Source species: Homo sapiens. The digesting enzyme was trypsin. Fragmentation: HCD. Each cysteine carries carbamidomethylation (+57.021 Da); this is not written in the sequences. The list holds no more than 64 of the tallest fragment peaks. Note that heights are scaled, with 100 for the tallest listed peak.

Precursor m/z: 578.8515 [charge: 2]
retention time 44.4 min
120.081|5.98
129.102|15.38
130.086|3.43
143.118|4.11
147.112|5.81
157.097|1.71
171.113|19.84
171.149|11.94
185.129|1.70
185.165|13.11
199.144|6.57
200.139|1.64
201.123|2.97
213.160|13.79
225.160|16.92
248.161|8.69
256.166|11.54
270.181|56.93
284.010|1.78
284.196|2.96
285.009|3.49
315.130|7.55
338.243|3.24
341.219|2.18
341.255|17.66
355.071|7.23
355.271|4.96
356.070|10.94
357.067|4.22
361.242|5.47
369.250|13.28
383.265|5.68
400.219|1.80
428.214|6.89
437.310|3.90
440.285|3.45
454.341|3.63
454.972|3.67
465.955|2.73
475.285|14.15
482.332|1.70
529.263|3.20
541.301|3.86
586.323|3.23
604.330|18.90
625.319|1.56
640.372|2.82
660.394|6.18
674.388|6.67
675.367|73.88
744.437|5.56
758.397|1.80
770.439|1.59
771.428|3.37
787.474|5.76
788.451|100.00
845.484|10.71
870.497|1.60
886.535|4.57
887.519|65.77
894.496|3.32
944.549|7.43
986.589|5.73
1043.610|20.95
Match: LGVVLAQ[+0.9840]NLTK
Assignment confidence: 95%
Modified residues: deamidation on Q7 | Calculated mass: 1155.6863 Da | Error: +1.8 ppm | Intensity explained: 79% | Source protein: BTB/POZ domain-containing protein 6 (BTBD6, Q96KE9) | Location: 447-457 | Protein's organism: Homo sapiens | Observed mass: 1155.688 Da
Assignments: 129.102 (y1-18), 130.086 (y1-17), 143.118 (a2), 147.112 (y1), 157.097 (int(GV)), 171.113 (b2), 171.149 (int(VV-28)), 185.129 (int(LA)), 185.165 (int(VL-28)), 199.144 (int(VV)), 213.160 (int(VL)), 248.161 (y2), 256.166 (int(GVV)), 270.181 (b3), 284.196 (int(VLA)), 315.130 (int(AQ[+0.9840]N)), 341.255 (a4), 361.242 (y3), 369.250 (b4), 383.265 (int(VVLA)), 428.214 (int(LAQ[+0.9840]N)), 454.341 (a5), 475.285 (y4), 482.332 (b5), 586.323 (y5-18), 604.330 (y5), 675.367 (y6), 770.439 (y7-18), 771.428 (y7-17), 788.451 (y7), 870.497 (y8-17), 887.519 (y8), 986.589 (y9), 1043.610 (y10)